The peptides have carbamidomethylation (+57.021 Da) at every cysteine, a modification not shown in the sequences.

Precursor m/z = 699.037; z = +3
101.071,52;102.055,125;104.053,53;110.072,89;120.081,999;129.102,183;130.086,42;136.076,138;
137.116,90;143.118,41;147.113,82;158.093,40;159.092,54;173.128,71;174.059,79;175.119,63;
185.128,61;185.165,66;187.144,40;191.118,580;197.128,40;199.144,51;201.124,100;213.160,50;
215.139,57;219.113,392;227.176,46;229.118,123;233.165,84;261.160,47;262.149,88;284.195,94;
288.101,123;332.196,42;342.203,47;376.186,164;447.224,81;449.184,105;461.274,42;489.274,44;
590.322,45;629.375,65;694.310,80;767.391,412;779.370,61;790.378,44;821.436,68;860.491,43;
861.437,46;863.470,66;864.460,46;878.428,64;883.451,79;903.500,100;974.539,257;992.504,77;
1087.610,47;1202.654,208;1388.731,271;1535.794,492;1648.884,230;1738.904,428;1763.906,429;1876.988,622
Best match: AFLDLFWDIAK[+8.0142]PEQEVR[+10.0083] - very high
Calculated monoisotopic mass: 2094.0905 Da
Share of listed intensity explained: 70%
Cleavages seen: 11 of 16
From protein: MYB binding protein 1a (MYBBP1A, A0A8V1AI99)
Protein positions: 25-41
Order taken from the database: A1-F2, D8-I9, P12-E15
What each peak is:
mz,ion
120.081,imm F
1876.988,y15
191.118,a2
1535.794,y12
1763.906,y14
767.391,y6
219.113,b2
1388.731,y11
974.539,y8
1648.884,y13
1202.654,y10
376.186,internal-FLD
102.055,imm E
229.118,internal-LD
449.184,internal-FWD
903.500,y7
201.124,internal-LD-28
284.195,y2
262.149,y4-18^2+
233.165,internal-FL-28
447.224,b4
185.128,y1
159.092,imm W
101.071,imm Q
342.203,internal-LDL
261.160,internal-FL
489.274,internal-FLDL
332.196,b3

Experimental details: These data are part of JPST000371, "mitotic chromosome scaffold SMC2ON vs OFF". This sample is of Gallus gallus origin. Enzymatic digestion was performed using trypsin. The mass spectrometer used for acquisition was LTQ Orbitrap Velos.